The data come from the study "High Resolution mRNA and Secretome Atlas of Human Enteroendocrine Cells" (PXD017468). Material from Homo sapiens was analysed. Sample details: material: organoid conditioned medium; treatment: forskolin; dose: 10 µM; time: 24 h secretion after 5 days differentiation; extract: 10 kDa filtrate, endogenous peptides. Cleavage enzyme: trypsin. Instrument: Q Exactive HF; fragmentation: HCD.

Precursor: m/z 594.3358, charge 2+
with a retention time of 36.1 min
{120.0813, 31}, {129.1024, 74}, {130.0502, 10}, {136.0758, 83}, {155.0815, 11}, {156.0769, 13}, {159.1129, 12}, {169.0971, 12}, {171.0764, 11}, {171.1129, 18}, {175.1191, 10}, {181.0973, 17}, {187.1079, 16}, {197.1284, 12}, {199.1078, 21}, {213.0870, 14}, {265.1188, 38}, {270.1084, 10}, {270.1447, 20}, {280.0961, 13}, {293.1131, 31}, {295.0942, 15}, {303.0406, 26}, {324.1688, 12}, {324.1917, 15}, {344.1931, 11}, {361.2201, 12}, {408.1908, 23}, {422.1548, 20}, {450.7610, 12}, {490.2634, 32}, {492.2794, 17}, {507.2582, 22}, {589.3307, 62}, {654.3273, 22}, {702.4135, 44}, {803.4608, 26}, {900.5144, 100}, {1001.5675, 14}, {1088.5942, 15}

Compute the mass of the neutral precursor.
(m/z − 1.00728) × 2 = 1186.657 Da.

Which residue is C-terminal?
R = arginine.

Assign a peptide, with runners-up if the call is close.
VSTPTLVEVSR
Est. probability: 99%

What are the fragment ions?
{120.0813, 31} n/a, {129.1024, 74} n/a, {130.0502, 10} n/a, {136.0758, 83} n/a, {155.0815, 11} n/a, {156.0769, 13} n/a, {159.1129, 12} a2, {169.0971, 12} b2-H2O, {171.0764, 11} n/a, {171.1129, 18} internal-TP-CO, {175.1191, 10} y1, {181.0973, 17} internal-TP-H2O, {187.1079, 16} b2, {197.1284, 12} n/a, {199.1078, 21} internal-TP, {213.0870, 14} n/a, {265.1188, 38} n/a, {270.1084, 10} n/a, {270.1447, 20} b3-H2O, {280.0961, 13} n/a, {293.1131, 31} n/a, {295.0942, 15} n/a, {303.0406, 26} n/a, {324.1688, 12} n/a, {324.1917, 15} n/a, {344.1931, 11} y3-NH3, {361.2201, 12} y3, {408.1908, 23} n/a, {422.1548, 20} n/a, {450.7610, 12} y8²⁺, {490.2634, 32} y4, {492.2794, 17} y9-H2O²⁺, {507.2582, 22} n/a, {589.3307, 62} y5, {654.3273, 22} n/a, {702.4135, 44} y6, {803.4608, 26} y7, {900.5144, 100} y8, {1001.5675, 14} y9, {1088.5942, 15} y10

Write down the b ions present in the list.
b2.

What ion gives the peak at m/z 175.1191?
The identity of the m/z 175.1191 peak is y1: the last residue (R), charge 1+.